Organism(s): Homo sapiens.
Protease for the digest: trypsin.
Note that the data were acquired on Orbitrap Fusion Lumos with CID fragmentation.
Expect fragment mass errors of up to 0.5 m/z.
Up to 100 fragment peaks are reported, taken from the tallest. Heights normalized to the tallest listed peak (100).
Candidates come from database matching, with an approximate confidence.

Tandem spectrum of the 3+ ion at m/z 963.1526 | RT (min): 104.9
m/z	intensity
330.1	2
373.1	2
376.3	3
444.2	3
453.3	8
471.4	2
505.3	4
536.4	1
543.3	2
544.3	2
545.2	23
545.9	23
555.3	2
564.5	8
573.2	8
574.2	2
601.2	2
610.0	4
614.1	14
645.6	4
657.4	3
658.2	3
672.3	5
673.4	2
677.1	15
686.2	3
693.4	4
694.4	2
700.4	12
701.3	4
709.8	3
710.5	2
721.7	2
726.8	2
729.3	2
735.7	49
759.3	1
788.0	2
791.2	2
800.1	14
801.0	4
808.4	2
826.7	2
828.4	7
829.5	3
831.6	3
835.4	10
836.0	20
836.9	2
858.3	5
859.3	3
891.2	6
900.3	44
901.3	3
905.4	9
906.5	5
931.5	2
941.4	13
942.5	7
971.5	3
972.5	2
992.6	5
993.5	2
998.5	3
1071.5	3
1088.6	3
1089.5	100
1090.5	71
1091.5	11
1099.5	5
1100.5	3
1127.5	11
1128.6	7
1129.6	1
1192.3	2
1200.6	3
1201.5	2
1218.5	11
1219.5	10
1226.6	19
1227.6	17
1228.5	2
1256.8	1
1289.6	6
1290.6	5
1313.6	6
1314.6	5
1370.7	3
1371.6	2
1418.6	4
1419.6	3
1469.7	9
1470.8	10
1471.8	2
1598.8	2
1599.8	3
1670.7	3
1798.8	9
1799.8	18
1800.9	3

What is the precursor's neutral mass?
2886.436 Da, from (m/z − 1.00728) × 3.

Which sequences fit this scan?
(+229.16)-GEQGVQLGEVSGVEAEPSPDGMEK(+229.16)
Confidence: high
Close rivals: none

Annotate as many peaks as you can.
y1 (376.3); y2 (505.3); y4 (693.4); y6 (905.4); y6^2 (453.3); y8 (1089.5); y8^2 (545.2); y9 (1218.5); y10 (1289.6); y11 (1418.6); y11^2 (709.8); y13^2 (788.0); b4 (601.2); b5 (700.4); b6 (828.4); b7 (941.4); b8 (998.5); b9 (1127.5); b10 (1226.6); b11 (1313.6); b12 (1370.7); b13 (1469.7); b13^2 (735.7); b14 (1598.8); b14^2 (800.1); b15^2 (835.4); b16 (1798.8); b16^2 (900.3); y8-H2O (1071.5); y9-H2O (1200.6); b12-H2O^2 (677.1); a4 (573.2); a5 (672.3); y4 isotope (694.4); b5 isotope (701.3); b6 isotope (829.5); y6 isotope (906.5); b7 isotope (942.5); y8 isotope (1090.5); b9 isotope (1128.6); y9 isotope (1219.5); b10 isotope (1227.6); y10 isotope (1290.6); b11 isotope (1314.6); b12 isotope (1371.6); y11 isotope (1419.6)

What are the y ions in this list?
y1, y2, y4, y6, y8, y9, y10, y11 and y13.

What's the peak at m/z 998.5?
m/z 998.5 is b8: the first 8 residues (GEQGVQLG), charge 1+.

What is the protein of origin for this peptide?
Centrosome-associated protein CEP250 (CEP250, Q9BV73), residues 2242 to 2265.